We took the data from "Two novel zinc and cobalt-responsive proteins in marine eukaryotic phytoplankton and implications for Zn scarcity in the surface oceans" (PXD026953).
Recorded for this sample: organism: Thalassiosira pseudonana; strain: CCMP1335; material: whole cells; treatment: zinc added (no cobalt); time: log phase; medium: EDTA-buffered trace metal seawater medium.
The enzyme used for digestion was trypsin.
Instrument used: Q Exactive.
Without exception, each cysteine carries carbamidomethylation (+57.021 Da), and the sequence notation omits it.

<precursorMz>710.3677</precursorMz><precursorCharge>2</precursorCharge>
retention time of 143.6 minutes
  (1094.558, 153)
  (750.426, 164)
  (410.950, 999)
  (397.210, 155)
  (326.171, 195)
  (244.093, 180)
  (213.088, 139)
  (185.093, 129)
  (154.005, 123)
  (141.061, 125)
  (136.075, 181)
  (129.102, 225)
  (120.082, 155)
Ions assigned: 750.426 y(7), 1094.558 y(10) +ACI, 213.088 b(2) +DP, 326.171 b(3) +L, 397.210 b(4) +A, 129.102 y(1)-H2O, 185.093 a(2), 136.075 Y immonium
Peptide call: DPLACIYVGVGQK
Probability correct: 0.90
Other contenders: none found
Modifications: only the fixed ones
Mass error: -1.4 ppm
Matched intensity: 46%
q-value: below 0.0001
Measured neutral mass: 1418.721 Da
Residues the ladder does not order: D1-P2, C5-I6, Y7-K13